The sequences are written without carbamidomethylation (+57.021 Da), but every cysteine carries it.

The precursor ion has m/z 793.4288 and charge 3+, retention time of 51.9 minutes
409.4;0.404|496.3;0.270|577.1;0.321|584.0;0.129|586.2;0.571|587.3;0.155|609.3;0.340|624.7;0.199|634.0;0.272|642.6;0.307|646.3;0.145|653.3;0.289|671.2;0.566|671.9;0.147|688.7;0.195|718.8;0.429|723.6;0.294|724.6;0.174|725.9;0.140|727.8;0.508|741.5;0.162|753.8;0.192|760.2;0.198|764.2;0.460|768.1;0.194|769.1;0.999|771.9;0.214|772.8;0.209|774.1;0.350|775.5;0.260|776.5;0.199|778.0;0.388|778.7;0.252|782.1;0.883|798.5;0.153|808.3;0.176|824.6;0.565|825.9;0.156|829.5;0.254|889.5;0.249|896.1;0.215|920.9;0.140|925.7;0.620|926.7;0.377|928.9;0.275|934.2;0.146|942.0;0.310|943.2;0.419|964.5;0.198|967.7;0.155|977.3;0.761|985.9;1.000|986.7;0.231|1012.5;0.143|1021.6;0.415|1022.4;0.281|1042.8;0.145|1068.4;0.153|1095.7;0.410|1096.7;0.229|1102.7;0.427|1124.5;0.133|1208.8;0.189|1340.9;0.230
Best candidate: VLRDEGASITQLGITTNLSAYR
Certainty: firm, 99%
Other candidates: none
Mods: none; Formula: C102H172N30O35; Matched intensity: 42%
Marked peaks:
409.4;0.404 = y3|496.3;0.270 = y4|577.1;0.321 = ?|584.0;0.129 = ?|586.2;0.571 = b11^2|587.3;0.155 = ?|609.3;0.340 = y5|624.7;0.199 = ?|634.0;0.272 = ?|642.6;0.307 = b12^2|646.3;0.145 = ?|653.3;0.289 = ?|671.2;0.566 = b13^2|671.9;0.147 = ?|688.7;0.195 = ?|718.8;0.429 = ?|723.6;0.294 = y6|724.6;0.174 = y6 isotope|725.9;0.140 = ?|727.8;0.508 = b14^2|741.5;0.162 = b7|753.8;0.192 = ?|760.2;0.198 = ?|764.2;0.460 = ?|768.1;0.194 = ?|769.1;0.999 = ?|771.9;0.214 = ?|772.8;0.209 = ?|774.1;0.350 = ?|775.5;0.260 = ?|776.5;0.199 = ?|778.0;0.388 = b15^2|778.7;0.252 = ?|782.1;0.883 = ?|798.5;0.153 = ?|808.3;0.176 = ?|824.6;0.565 = y7|825.9;0.156 = ?|829.5;0.254 = ?|889.5;0.249 = ?|896.1;0.215 = ?|920.9;0.140 = ?|925.7;0.620 = y8|926.7;0.377 = y8 isotope|928.9;0.275 = ?|934.2;0.146 = ?|942.0;0.310 = b18^2|943.2;0.419 = ?|964.5;0.198 = ?|967.7;0.155 = ?|977.3;0.761 = ?|985.9;1.000 = b19^2|986.7;0.231 = ?|1012.5;0.143 = ?|1021.6;0.415 = ?|1022.4;0.281 = ?|1042.8;0.145 = b10|1068.4;0.153 = ?|1095.7;0.410 = y10|1096.7;0.229 = y10 isotope|1102.7;0.427 = b21^2|1124.5;0.133 = ?|1208.8;0.189 = y11|1340.9;0.230 = b13

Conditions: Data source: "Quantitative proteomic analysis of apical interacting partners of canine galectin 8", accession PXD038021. Origin (species): Canis lupus familiaris. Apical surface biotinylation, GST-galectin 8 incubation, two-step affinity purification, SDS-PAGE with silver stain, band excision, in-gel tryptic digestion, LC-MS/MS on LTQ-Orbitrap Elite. Sample conditions: treatment: GST-galectin 8 pull-down; extract: apical biotinylation and two-step affinity purification. For digestion, trypsin was used. Recorded with CID fragmentation (instrument: LTQ Orbitrap Elite). The fragment scans are low resolution (about ±0.5 m/z).